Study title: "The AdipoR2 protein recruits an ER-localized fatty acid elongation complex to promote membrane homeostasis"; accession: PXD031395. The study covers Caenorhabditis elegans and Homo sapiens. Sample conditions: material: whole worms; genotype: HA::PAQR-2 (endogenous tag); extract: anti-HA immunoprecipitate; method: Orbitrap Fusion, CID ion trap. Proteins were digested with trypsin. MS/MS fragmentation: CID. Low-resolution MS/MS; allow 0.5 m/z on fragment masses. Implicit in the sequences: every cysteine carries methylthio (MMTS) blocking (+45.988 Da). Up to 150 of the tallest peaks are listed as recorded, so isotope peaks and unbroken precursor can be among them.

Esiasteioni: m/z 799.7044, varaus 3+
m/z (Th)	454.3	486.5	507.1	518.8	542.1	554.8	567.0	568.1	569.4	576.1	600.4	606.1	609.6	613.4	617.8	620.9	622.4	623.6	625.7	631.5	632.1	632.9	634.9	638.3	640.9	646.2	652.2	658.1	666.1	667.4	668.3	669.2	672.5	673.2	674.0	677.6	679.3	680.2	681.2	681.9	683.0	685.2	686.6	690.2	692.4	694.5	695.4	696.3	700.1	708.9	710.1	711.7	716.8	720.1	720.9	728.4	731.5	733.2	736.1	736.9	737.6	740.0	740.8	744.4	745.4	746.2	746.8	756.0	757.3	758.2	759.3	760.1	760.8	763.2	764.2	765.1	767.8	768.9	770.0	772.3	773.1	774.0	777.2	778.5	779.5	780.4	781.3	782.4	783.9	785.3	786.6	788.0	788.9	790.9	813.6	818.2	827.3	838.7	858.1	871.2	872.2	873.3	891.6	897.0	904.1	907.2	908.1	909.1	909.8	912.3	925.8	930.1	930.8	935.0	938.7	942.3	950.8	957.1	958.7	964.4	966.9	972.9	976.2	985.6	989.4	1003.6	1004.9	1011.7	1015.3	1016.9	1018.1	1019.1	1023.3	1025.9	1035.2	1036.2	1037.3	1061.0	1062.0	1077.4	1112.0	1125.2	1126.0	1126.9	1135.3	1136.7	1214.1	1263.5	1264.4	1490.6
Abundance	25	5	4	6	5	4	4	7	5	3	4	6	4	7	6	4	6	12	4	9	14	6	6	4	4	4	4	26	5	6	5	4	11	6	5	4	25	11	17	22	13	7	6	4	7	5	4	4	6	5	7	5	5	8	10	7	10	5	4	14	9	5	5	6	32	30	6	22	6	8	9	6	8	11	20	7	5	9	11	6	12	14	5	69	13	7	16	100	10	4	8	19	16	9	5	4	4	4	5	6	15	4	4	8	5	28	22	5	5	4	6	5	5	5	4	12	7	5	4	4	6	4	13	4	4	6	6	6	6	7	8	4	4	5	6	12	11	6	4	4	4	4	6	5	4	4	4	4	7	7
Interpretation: YLHYTPAADTEVQ(+0.98)PM(+15.99)DTSNVK
Match confidence: 70%
Not ruled out: YLHYTPAADTEVQ(+0.98)P(+15.99)MDTSNVK - 15%
These differ only in where the modification sits.
From protein: 26S proteasome non-ATPase regulatory subunit 3 (rpn-3, Q04908)
Protein positions: 94-114
Organism: Caenorhabditis elegans
Precursor neutral mass: 2396.091 Da
Labelled peaks for the leading candidate: 745.4 (y20+++) | 907.2 (y8) | 454.3 (y8++) | 681.2 (b12++) | 736.9 (b13-H2O++) | 632.1 (b11++) | 976.2 (b17++) | 672.5 (b12-H2O++) | 1490.6 (b13)